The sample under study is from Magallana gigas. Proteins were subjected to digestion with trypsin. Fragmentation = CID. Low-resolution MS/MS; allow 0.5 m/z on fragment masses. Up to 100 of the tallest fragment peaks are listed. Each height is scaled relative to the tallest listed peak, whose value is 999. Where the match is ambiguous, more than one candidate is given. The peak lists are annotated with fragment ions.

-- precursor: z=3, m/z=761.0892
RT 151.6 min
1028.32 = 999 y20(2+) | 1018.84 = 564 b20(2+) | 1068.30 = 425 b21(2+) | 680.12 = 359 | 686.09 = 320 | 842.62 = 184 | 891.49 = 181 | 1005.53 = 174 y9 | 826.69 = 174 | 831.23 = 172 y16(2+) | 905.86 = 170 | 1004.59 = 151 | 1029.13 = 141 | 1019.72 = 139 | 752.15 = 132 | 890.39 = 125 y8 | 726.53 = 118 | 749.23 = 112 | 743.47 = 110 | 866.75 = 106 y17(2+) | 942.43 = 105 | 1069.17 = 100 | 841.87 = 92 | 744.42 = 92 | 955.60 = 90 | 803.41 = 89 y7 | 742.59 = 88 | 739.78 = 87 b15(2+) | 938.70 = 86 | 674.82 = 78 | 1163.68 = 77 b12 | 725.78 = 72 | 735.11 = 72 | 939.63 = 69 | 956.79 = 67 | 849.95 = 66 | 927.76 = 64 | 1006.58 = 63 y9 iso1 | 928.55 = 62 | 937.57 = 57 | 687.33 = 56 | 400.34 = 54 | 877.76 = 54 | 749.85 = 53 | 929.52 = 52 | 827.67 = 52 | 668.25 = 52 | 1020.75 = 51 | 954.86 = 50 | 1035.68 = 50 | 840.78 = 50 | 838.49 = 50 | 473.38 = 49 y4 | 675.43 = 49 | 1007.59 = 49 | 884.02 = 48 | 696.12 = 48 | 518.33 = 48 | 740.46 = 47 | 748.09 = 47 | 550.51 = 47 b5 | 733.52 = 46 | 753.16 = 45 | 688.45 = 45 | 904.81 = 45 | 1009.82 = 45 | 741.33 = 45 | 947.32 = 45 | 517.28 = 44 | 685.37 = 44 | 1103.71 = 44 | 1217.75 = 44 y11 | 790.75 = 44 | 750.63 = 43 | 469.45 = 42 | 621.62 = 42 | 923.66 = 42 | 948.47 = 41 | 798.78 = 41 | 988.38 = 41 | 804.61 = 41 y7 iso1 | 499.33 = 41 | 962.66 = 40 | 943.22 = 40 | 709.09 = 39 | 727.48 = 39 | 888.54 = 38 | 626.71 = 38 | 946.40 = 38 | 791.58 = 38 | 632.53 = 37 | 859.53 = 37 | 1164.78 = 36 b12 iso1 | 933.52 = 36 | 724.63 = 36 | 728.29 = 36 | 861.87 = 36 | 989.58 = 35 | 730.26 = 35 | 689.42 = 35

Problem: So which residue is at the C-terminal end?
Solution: Lysine, written K.

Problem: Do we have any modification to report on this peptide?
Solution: No modifications to list.

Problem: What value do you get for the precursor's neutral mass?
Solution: 2280.246 Da = 3 × (m/z − 1.00728).

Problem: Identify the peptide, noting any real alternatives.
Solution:
1. LIPLIAGSEIGVLDSDSQNIVK	0.99

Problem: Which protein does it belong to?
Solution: Integrin beta (A0A8W8M579), residues 88 to 109; it is shared, with other genes numbering 2.